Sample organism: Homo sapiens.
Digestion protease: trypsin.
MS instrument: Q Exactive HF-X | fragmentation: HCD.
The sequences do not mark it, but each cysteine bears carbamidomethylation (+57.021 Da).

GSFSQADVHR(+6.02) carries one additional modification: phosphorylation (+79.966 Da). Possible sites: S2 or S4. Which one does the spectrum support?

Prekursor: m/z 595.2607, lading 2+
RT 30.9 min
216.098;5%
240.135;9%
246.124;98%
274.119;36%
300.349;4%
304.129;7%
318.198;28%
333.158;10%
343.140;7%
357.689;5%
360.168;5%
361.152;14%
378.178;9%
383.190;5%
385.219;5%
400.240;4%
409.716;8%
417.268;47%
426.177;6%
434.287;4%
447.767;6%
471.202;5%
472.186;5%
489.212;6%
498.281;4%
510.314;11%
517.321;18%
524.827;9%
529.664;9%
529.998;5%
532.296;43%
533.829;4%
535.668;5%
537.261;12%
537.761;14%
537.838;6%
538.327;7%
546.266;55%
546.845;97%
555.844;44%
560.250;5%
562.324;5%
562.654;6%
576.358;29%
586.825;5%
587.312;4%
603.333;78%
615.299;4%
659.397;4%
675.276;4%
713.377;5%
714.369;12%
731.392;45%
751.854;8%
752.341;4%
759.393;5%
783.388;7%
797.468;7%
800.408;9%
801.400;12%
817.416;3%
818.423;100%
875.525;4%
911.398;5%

Supporting ion data: y7++ at 409.716 and y7+ at 818.423. Fit: S2, not S4. The peptide is GS(+79.97)FSQADVHR(+6.02), with the modification on S2.

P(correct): 99%
Annotation: 818.423 (y7+); 603.333 (y5+); 417.268 (y3+); 731.392 (y6+); 532.296 (y4+); 274.119 (b3-H3PO4+); 318.198 (y2+); 361.152 (b4-H3PO4+); 801.400 (y7-NH3+); 714.369 (y6-NH3+); 800.408 (y7-H2O+); 409.716 (y7++); 489.212 (b5-H3PO4+); 216.098 (internal SQ); 713.377 (y6-H2O+); 560.250 (b6-H3PO4+); 357.689 (y6-NH3++); 911.398 (b9-H3PO4+); 675.276 (b7-H3PO4+); 400.240 (y3-NH3+)